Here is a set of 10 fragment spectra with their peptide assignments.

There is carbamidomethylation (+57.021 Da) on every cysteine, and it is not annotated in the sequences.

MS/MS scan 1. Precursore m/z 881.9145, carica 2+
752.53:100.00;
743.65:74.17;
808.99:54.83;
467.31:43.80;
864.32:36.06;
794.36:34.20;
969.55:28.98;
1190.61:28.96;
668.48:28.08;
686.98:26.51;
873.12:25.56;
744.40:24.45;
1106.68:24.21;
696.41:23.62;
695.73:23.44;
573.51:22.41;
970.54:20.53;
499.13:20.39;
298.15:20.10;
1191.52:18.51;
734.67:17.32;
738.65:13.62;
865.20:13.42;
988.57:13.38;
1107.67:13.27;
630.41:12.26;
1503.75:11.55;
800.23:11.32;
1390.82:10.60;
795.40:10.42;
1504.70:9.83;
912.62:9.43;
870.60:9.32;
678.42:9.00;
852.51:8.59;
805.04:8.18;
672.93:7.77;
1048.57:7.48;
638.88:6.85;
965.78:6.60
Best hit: FEGCYHGHSDSLLIK, probability 99%
Calculated monoisotopic mass: 1761.8145 Da; Mass error: -0.0 ppm
Peak assignments: 573.51 is y5; 912.62 is y8; 969.55 is y9; 1106.68 is y10; 794.36 is b6; 988.57 is b8; 1190.61 is b10; 1390.82 is b12; 1503.75 is b13; 752.53 is b13++; 743.65 is y13++ or b13-H2O++; 873.12 is prec-H2O++; 795.40 is b6 M+1; 1107.67 is y10 M+1; 1191.52 is b10 M+1; 1504.70 is b13 M+1

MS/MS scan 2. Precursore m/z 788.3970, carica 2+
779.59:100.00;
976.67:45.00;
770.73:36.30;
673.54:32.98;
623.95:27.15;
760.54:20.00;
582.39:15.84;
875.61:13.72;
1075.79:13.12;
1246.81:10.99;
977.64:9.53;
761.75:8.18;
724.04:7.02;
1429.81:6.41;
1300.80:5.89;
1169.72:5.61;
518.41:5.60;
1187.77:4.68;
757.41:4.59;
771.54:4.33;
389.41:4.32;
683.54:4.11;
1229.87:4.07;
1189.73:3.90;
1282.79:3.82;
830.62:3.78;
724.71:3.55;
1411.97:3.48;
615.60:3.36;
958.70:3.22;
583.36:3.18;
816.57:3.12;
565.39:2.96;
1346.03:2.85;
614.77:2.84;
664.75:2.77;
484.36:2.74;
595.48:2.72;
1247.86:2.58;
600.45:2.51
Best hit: ETVGNVTDNKELEK, probability 99%
Calculated monoisotopic mass: 1574.7788 Da; Mass error: +0.4 ppm
Peak assignments: 389.41 is y3; 518.41 is y4; 760.54 is y6; 875.61 is y7; 976.67 is y8; 1075.79 is y9; 1189.73 is y10; 595.48 is y10++; 1246.81 is y11; 623.95 is y11++; 673.54 is y12++; 724.04 is y13++; 600.45 is b6; 816.57 is b8; 1187.77 is b11; 1300.80 is b12; 1429.81 is b13; 958.70 is y8-H2O; 1229.87 is y11-NH3; 484.36 is b5-NH3; 582.39 is b6-H2O; 683.54 is b7-H2O; 1169.72 is b11-H2O; 1282.79 is b12-H2O; 1411.97 is b13-H2O; 779.59 is prec-H2O++; 977.64 is y8 M+1; 1247.86 is y11 M+1

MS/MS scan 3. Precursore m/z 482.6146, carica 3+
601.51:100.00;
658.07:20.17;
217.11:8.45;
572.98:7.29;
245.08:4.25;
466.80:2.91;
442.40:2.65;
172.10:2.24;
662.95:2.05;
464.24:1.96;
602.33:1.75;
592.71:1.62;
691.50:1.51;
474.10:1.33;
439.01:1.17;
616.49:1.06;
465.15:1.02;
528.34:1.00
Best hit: MLGPTGIGVLFGKR, probability 90%
Calculated monoisotopic mass: 1444.8224 Da; Mass error: -0.3 ppm
Peak assignments: 572.98 is y11++; 601.51 is y12++; 658.07 is y13++; 245.08 is b2; 217.11 is a2

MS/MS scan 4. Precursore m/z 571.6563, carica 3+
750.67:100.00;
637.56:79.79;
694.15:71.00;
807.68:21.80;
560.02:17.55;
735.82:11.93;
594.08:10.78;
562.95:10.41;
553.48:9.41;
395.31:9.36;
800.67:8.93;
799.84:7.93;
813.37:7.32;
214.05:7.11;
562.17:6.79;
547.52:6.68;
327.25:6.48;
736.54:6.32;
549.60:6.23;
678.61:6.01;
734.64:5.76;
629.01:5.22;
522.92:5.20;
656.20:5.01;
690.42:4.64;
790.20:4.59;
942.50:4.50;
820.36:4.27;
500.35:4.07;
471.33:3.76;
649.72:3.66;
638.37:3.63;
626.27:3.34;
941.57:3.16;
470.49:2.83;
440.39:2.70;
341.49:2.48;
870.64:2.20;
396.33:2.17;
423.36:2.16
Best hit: VNLLSAQEEIELAKR, probability 90%
Calculated monoisotopic mass: 1711.9468 Da; Mass error: +0.1 ppm
Peak assignments: 594.08 is y10++; 637.56 is y11++; 694.15 is y12++; 750.67 is y13++; 807.68 is y14++; 214.05 is b2; 327.25 is b3; 440.39 is b4; 423.36 is b4-NH3

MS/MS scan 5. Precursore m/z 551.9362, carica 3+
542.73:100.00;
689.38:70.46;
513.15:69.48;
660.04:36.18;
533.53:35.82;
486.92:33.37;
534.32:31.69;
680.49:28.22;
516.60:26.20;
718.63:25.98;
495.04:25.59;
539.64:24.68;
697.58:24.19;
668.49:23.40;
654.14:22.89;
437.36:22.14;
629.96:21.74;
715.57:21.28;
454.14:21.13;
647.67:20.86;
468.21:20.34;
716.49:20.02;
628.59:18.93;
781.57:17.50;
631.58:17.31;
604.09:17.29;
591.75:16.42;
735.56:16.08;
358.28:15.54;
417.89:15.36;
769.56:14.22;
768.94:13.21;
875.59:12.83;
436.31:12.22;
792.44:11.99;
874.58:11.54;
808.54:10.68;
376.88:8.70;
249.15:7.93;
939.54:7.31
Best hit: YIPYCIEPSLGADR, probability 90%
Calculated monoisotopic mass: 1652.7868 Da; Mass error: -0.0 ppm
Peak assignments: 715.57 is y7; 358.28 is y7++; 689.38 is y12++; 647.67 is b11++; 792.44 is b6-H2O; 249.15 is a2

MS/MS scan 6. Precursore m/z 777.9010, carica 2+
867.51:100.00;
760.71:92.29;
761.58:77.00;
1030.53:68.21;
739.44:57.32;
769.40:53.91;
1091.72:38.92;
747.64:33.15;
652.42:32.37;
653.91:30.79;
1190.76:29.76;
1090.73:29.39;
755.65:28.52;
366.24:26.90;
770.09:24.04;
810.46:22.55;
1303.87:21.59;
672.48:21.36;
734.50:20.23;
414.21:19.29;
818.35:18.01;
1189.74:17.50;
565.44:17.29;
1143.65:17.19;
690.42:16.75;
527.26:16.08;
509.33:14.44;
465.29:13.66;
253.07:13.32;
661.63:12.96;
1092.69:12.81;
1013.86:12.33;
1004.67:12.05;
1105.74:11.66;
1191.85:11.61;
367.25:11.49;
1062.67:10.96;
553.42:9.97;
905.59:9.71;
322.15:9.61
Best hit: DHIVSEIQNLQMK, probability 90%
Calculated monoisotopic mass: 1553.7872 Da; Mass error: +0.2 ppm
Peak assignments: 1090.73 is y9; 1189.74 is y10; 253.07 is b2; 366.24 is b3; 465.29 is b4; 905.59 is b8-NH3

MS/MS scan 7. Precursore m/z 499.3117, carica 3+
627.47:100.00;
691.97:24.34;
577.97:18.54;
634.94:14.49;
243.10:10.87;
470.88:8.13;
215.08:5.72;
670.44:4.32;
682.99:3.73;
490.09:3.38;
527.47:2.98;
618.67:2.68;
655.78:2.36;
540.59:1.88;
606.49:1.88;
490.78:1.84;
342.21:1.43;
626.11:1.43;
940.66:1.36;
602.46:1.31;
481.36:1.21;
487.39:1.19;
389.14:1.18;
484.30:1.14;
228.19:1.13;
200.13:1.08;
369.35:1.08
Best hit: IEVTIPLKNVTLR, probability 99%
Calculated monoisotopic mass: 1494.9134 Da; Mass error: -0.1 ppm
Peak assignments: 940.66 is y8; 470.88 is y8++; 527.47 is y9++; 577.97 is y10++; 627.47 is y11++; 691.97 is y12++; 243.10 is b2; 618.67 is y11-H2O++; 682.99 is y12-H2O++; 215.08 is a2

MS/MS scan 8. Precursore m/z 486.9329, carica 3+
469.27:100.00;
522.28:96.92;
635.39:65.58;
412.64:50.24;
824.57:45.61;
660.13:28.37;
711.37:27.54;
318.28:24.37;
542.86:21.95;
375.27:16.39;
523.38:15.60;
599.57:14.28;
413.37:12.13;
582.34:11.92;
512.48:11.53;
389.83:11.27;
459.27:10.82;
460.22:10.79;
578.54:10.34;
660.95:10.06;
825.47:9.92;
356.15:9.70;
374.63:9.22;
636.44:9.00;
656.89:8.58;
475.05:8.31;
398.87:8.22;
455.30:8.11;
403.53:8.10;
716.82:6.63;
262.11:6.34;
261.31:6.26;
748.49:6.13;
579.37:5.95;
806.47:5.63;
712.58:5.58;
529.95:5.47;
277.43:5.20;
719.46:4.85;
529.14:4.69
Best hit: THTLEELIFLDK, probability 99%
Calculated monoisotopic mass: 1457.7766 Da; Mass error: +0.2 ppm
Peak assignments: 262.11 is y2; 375.27 is y3; 522.28 is y4; 635.39 is y5; 318.28 is y5++; 748.49 is y6; 374.63 is y6++; 582.34 is b5; 711.37 is b6; 356.15 is b6++; 824.57 is b7; 412.64 is b7++; 469.27 is b8++; 542.86 is b9++; 599.57 is b10++; 656.89 is b11++; 806.47 is b7-H2O; 523.38 is y4 M+1; 636.44 is y5 M+1; 825.47 is b7 M+1

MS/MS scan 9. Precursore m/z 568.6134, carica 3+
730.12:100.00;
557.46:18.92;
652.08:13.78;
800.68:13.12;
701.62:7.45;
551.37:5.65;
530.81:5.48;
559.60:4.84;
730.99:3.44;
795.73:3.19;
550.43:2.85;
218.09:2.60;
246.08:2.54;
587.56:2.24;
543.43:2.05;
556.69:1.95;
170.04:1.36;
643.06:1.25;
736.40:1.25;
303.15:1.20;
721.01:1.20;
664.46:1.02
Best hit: NMGVEEQADEVQKVK, probability 90%
Calculated monoisotopic mass: 1702.8196 Da; Mass error: -0.7 ppm
Peak assignments: 587.56 is y10++; 652.08 is y11++; 701.62 is y12++; 795.73 is y14++; 530.81 is y14+++; 218.09 is a2

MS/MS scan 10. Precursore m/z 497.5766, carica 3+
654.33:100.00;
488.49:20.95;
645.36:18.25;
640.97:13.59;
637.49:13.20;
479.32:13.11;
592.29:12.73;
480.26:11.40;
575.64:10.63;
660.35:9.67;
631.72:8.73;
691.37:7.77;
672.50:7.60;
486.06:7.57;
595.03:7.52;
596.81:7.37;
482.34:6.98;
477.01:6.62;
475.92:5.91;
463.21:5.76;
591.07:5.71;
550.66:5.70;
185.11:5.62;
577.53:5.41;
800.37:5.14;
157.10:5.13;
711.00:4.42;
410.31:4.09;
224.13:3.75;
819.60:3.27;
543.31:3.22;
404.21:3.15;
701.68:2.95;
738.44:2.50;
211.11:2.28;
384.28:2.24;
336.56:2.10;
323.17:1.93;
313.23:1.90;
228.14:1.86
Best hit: QDVTVEQVNEAMK, probability 90%
Calculated monoisotopic mass: 1489.7083 Da; Mass error: -0.2 ppm
Peak assignments: 592.29 is y5; 691.37 is y6; 819.60 is y7; 410.31 is y7++; 543.31 is b5; 672.50 is b6; 800.37 is b7; 654.33 is b6-H2O

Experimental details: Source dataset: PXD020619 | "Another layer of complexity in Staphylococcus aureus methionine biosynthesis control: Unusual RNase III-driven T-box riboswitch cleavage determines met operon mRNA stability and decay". Sample organism: Staphylococcus aureus subsp. aureus str. Newman. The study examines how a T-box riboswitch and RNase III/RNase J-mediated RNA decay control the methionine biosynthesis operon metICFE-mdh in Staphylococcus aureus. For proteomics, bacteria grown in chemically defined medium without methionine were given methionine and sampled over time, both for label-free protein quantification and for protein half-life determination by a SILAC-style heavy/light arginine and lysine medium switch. The protease used was trypsin. MS2 resolution: low (0.5 m/z tolerance).